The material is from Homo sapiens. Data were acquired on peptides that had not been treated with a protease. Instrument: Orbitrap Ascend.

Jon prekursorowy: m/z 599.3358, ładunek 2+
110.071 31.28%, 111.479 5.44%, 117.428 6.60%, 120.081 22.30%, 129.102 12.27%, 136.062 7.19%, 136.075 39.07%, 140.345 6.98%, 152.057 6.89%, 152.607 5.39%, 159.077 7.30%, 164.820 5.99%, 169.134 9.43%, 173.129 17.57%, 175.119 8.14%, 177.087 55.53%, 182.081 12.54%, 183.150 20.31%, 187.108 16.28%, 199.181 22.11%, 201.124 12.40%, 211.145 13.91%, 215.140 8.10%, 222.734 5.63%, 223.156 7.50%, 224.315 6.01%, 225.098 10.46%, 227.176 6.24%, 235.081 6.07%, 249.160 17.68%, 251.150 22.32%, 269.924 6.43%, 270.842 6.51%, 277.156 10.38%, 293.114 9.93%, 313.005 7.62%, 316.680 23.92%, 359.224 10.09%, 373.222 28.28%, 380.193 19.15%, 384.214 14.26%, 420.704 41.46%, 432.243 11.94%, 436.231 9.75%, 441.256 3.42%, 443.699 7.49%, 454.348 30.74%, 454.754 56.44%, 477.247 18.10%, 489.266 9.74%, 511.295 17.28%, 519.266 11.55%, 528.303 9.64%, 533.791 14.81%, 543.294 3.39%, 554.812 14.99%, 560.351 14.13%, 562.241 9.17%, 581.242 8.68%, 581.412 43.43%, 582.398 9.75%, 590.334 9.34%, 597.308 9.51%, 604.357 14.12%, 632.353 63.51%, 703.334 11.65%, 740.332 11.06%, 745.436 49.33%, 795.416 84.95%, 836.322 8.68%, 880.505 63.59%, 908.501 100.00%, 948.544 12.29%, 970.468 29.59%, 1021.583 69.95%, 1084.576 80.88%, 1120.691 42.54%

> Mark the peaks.
177.09 y2, 1084.58 y10, 211.15 b2, 632.35 b6, 316.68 b6 2+, 745.44 b7, 373.22 b7 2+, 908.50 b8, 454.75 b8 2+, 1021.58 b9, 511.30 b9 2+, 554.81 b10 2+, 159.08 y2-H2O, 533.79 y10-H2O 2+, 183.15 a2, 604.36 a6, 880.51 a8, 590.33 p-H2O 2+, 173.13 LS-CO internal, 201.12 LS internal, 223.16 HI-CO internal, 249.16 IY-CO internal, 251.15 HI internal, 277.16 IY internal, 436.23 GQHI internal, 519.27 PVGQH internal, 110.07 immonium H, 136.08 immonium Y

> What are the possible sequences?
LPVGQHIYLSA 99%

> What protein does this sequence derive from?
NADH-cytochrome b5 reductase 3 (CYB5R3, P00387), residues 73 to 83.

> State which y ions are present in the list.
y2 and y10.